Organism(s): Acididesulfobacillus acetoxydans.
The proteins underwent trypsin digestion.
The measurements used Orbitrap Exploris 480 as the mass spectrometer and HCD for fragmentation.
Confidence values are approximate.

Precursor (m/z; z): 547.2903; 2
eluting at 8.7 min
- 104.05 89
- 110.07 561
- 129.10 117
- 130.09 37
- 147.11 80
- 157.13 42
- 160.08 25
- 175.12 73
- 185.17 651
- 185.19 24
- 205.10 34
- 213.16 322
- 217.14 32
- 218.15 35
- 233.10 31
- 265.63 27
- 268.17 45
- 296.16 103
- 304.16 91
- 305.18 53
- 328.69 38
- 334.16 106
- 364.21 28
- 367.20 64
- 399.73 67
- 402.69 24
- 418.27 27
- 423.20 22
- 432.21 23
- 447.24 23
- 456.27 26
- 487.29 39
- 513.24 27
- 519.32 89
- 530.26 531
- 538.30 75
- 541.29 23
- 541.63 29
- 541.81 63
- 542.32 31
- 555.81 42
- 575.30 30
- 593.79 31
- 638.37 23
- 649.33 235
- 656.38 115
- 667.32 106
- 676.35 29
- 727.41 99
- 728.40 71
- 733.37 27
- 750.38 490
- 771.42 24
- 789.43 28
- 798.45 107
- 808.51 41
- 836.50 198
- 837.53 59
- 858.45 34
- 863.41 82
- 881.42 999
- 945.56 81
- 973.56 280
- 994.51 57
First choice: VIMTTTNGTR, probability 99%
Share of listed intensity explained: 44%
Bond coverage: 6 of 9
Protein's organism: Acididesulfobacillus acetoxydans
Residues whose order the peaks leave open: N7-T9
Ion assignments: {"175.12": "y1 +R", "447.24": "y4 +NGT", "649.33": "y6 +TT", "750.38": "y7 +T", "881.42": "y8 +M", "994.51": "y9 +I", "213.16": "b2 +VI", "863.41": "y8-H2O", "432.21": "y8-H2O++", "185.17": "a2", "205.10": "MT-CO internal", "233.10": "MT internal", "104.05": "imm. M"}
Further peaks fit a co-eluting peptide: ALLRPVGEHHPEER (3+, m/z 547.30): y2 304.16, y4 530.26, y5 667.32, b8 836.50, b9 973.56